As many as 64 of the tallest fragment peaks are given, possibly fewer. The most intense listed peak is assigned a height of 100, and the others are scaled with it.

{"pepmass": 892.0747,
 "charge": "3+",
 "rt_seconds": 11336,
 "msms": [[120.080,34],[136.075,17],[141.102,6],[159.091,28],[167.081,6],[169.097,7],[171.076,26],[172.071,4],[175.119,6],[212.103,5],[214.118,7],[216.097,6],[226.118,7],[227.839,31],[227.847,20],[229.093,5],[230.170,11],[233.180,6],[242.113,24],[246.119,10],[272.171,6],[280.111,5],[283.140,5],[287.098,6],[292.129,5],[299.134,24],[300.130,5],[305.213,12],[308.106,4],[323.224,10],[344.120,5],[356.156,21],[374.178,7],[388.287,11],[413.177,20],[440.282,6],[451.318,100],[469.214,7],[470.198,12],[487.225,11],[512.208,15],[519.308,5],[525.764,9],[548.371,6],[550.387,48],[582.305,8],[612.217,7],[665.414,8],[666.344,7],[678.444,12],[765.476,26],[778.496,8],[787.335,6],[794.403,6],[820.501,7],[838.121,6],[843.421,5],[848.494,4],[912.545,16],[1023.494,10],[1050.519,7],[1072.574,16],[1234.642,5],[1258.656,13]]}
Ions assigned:
* 120.080 = immonium F
* 141.102 = int(PA-CO)
* 159.091 = immonium W
* 169.097 = int(PA)
* 171.076 = b2
* 172.071 = int(GN)
* 214.118 = a3
* 216.097 = int(SQ)
* 226.118 = int(PAG)
* 229.093 = int(GGN)
* 242.113 = b3
* 280.111 = int(C[Carbamidomethyl]F-CO)
* 283.140 = int(PAGG)
* 287.098 = int(GND)
* 299.134 = b4
* 300.130 = int(AGGN)
* 305.213 = cleaved tag
* 308.106 = int(C[Carbamidomethyl]F)
* 344.120 = int(GGND)
* 356.156 = b5
* 413.177 = b6
* 451.318 = y1
* 470.198 = b7
* 512.208 = int(PAGGND)
* 550.387 = y2
* 612.217 = b8-H2O
* 678.444 = y3
* 765.476 = y4
* 912.545 = y5
* 1072.574 = y6
* 1258.656 = y7
Ranked matches: {"[Acetyl]-AGAGGGGC[Carbamidomethyl]PAGGNDFQWC[Carbamidomethyl]FSQVK[TMTpro]": "99%"}
Formula: C109[13C]7H169N31[15N]2O36S2 | Precursor mass error: -0.1 ppm | Explained intensity: 65% | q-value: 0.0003 | Neutral mass: 2673.202 Da

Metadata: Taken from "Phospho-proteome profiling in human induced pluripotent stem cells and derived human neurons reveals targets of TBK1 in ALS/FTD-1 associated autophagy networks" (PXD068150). Source organism: Homo sapiens. Sample details: method: TMTpro 18-plex, Orbitrap HCD MS2. Proteins were proteolysed with trypsin. Method used for fragmentation: HCD.